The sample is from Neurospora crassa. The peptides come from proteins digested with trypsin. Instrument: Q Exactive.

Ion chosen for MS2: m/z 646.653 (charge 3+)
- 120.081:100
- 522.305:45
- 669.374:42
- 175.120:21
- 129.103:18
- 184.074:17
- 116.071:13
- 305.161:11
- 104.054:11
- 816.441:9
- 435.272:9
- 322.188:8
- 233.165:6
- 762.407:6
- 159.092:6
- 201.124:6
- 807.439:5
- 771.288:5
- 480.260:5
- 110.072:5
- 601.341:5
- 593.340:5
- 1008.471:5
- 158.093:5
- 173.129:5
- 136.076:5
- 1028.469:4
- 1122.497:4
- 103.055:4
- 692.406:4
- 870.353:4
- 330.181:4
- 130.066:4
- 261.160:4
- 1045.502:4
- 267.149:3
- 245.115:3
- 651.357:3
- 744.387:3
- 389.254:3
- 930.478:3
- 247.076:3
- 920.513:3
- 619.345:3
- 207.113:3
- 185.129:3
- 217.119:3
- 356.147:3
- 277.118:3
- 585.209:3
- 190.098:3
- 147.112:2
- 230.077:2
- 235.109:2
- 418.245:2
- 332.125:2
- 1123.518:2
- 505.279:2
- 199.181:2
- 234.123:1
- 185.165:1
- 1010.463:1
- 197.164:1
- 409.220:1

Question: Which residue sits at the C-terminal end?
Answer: R = arginine.

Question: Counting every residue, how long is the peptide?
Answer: A total of 15 residues.

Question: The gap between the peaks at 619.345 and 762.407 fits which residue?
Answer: The gap amounts to 143.062; the matching residue is glutamate (E) with methylation at residue mass 143.058.

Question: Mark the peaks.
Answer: y1 = 175.120, y2 = 322.188, y3 = 435.272, y4 = 522.305, y5 = 669.374, y6 = 816.441, y7 = 930.478, y8 = 1045.502, b3 = 389.254, b5 = 619.345, b6 = 762.407, b8 = 1008.471, y1-NH3 = 158.093, y2-NH3 = 305.161, y3-NH3 = 418.245, y4-NH3 = 505.279, y5-H2O = 651.357, y8-NH3 = 1028.469, b5-H2O = 601.341, b6-H2O = 744.387, internal SL-CO = 173.129, internal SL = 201.124, internal FS-CO = 207.113, internal TE[+14.0157]-CO = 217.119, internal DN = 230.077, internal LF-CO = 233.165, internal FS = 235.109, internal TE[+14.0157] = 245.115, internal MD = 247.076, internal LF = 261.160, internal FE = 277.118, imm. M = 104.054, imm. F = 120.081

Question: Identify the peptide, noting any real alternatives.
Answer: {"KLFETE[+14.0157]MDNFFSLFR": "90%"}

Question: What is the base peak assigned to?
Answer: m/z 120.081, ion imm. F, the immonium ion of phenylalanine.

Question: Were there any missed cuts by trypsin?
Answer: Total missed: 1 (after K1).

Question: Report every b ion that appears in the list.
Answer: b3, b5, b6 and b8.

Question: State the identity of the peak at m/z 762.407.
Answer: Ion b6 is the peak at m/z 762.407: the first 6 residues (KLFETE), charge 1+.